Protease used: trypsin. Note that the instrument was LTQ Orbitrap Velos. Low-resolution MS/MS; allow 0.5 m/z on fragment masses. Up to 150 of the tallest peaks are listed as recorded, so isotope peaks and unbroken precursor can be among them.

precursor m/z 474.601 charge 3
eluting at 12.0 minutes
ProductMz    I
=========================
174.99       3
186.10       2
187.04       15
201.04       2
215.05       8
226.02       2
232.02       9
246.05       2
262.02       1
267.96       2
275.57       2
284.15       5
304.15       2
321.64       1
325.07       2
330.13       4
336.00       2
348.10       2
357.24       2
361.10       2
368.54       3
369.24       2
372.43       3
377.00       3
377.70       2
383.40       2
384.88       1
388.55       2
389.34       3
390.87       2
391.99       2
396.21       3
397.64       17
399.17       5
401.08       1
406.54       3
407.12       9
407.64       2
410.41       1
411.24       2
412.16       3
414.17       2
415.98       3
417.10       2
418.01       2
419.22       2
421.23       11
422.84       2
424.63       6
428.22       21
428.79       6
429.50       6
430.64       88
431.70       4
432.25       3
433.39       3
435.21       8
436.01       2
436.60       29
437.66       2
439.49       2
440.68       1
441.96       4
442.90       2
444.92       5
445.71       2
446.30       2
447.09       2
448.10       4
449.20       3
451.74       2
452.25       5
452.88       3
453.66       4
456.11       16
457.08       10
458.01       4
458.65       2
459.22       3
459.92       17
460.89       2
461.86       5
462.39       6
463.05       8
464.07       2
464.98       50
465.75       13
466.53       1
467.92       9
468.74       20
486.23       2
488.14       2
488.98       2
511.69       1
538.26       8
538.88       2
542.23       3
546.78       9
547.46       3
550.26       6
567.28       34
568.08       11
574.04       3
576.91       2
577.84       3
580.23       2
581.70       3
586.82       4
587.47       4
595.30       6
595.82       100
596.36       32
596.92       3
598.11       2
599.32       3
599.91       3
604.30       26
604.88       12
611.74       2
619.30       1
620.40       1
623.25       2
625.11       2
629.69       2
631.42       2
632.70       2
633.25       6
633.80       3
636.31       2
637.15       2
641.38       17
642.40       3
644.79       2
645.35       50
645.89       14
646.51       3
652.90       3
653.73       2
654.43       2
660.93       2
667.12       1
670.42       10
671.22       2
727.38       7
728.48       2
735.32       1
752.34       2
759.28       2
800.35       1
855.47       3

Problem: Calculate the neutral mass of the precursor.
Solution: The calculation (m/z − 1.00728) × 3 returns 1420.781 Da.

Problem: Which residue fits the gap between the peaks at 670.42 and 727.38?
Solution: A residue mass of 57.02, that of glycine (G), matches the observed gap of 56.96.

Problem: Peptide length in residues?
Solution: A total of 13 residues.

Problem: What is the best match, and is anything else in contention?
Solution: TIDRLAGKPTHVN (almost certain, 99%)

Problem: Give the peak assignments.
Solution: 232.02 (y2), 567.28 (y5), 752.34 (y7), 546.78 (y10^2), 604.30 (y11^2), 330.13 (b3), 599.32 (b5), 670.42 (b6), 727.38 (b7), 855.47 (b8), 428.22 (b8^2), 595.82 (b11^2), 645.35 (b12^2), 430.64 (b12^3), 459.92 (y9-H2O^2), 467.92 (b9-H2O^2), 187.04 (a2), 728.48 (b7 isotope)

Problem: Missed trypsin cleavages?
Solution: The missed-cleavage count is 1, with no cut after R4.

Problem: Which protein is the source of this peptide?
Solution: Isoform 1 of Immunoglobulin heavy constant alpha 1 (IGHA1, P01876-1), residues 328 to 340.